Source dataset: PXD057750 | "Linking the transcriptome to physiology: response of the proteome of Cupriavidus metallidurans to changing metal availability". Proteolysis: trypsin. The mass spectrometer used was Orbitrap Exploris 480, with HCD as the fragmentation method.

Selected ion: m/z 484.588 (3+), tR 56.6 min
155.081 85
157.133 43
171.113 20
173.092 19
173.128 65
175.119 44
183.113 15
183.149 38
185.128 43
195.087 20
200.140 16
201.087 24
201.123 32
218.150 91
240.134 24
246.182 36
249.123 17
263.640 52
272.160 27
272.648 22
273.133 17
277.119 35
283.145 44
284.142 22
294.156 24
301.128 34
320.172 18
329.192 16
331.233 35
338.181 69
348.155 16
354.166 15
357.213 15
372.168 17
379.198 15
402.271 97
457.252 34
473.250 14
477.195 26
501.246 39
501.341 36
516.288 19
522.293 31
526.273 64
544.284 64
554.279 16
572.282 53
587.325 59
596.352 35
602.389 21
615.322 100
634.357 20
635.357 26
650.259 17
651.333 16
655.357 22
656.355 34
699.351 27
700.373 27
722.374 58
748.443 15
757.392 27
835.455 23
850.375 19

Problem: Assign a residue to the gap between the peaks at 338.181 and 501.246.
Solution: Difference 163.065, in line with tyrosine (Y) (residue mass 163.063).

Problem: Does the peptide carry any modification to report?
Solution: Modifications to report: none.

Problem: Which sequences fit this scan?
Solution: TVHYAYDTVALAK (confident)

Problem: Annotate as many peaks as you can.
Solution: 218.15 y2, 331.23 y3, 402.27 y4, 501.34 y5, 602.39 y6, 201.12 b2, 338.18 b3, 501.25 b4, 572.28 b5, 850.38 b7, 200.14 y2-H2O, 183.11 b2-H2O, 320.17 b3-H2O, 173.13 a2, 473.25 a4, 544.28 a5, 272.16 TVA internal, 372.17 HYA internal